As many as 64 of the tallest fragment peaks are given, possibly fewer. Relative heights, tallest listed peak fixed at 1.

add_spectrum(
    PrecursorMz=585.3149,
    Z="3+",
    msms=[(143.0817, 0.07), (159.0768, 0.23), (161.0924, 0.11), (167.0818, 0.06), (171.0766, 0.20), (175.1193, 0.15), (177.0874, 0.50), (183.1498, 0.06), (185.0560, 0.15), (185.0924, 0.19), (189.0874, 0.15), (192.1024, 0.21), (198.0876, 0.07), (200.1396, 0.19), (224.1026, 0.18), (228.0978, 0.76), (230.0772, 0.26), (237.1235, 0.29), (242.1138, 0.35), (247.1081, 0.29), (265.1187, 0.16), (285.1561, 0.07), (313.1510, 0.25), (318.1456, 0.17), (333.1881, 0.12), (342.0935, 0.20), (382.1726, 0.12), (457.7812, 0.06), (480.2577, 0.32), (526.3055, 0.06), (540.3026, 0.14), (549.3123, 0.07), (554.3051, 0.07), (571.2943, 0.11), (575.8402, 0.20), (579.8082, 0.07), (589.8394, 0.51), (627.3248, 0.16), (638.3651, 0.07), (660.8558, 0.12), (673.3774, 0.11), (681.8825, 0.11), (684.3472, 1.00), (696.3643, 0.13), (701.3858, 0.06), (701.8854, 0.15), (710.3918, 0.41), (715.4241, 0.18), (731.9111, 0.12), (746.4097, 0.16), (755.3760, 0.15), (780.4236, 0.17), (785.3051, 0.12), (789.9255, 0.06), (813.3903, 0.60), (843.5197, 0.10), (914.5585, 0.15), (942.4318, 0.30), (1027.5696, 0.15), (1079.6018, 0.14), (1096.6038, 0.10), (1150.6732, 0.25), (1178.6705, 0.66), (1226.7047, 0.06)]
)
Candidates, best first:
1) YTAKGLFRAAVPSGASTG (0.90)
Formula: C78H124N22O24
Precursor mass error: +4.0 ppm
Fragment ions:
m/z 159.0768: y2-H2O
m/z 177.0874: y2
m/z 224.1026: int(PSG-H2O)
m/z 237.1235: a2
m/z 242.1138: int(PSG)
m/z 247.1081: b2-H2O
m/z 265.1187: b2
m/z 313.1510: int(PSGA)
m/z 318.1456: b3-H2O
m/z 540.3026: b10^2+
m/z 589.8394: b11^2+
m/z 638.3651: b12^2+
m/z 681.8825: b13^2+
m/z 701.3858: b14-H2O^2+
m/z 701.8854: b14-NH3^2+
m/z 710.3918: b14^2+
m/z 780.4236: b16-H2O^2+
m/z 1079.6018: b10
m/z 1150.6732: a11
m/z 1178.6705: b11

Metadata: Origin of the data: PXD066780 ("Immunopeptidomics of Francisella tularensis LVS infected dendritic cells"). No protease was used to prepare these peptides. The measurements were made on Q Exactive.